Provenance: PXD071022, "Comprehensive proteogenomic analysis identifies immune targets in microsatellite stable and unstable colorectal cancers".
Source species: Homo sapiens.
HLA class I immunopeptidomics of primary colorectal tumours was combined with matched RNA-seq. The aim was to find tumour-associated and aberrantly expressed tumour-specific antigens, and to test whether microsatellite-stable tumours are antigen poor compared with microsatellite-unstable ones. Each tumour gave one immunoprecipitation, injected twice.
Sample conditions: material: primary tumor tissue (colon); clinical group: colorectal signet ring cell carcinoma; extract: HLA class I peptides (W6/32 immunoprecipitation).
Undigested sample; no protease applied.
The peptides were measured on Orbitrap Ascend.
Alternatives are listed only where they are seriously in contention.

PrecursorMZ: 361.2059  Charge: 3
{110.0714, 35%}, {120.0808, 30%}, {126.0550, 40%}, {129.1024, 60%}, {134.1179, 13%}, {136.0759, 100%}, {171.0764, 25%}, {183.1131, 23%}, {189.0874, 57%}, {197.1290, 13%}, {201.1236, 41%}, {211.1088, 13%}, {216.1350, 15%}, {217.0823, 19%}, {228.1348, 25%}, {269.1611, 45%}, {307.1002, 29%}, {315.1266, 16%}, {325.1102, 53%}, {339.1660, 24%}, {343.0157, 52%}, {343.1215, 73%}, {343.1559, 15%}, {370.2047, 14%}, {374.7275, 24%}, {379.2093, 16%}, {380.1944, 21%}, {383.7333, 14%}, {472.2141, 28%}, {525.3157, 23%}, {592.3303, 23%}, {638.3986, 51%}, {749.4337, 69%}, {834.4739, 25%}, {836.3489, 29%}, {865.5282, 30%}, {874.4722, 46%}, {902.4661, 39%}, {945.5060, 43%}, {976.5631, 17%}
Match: SEVQLKQHI
Probability correct: 0.99
Modified residues: none | Chemical formula: C47H80N14O15 | Calculated mass: 1080.5928 Da | Precursor error: +2.9 ppm | From protein: Zinc finger protein 385A (ZNF385A, Q96PM9) | Residues: 272-280
Peak identities:
ion	m/z
y2	269.1611
y4	525.3157
y5	638.3986
y6++	383.7333
y7	865.5282
b2	217.0823
y3-H2O	379.2093
y3-NH3	380.1944
y6-NH3	749.4337
y8-H2O	976.5631
a2	189.0874
immonium H	110.0714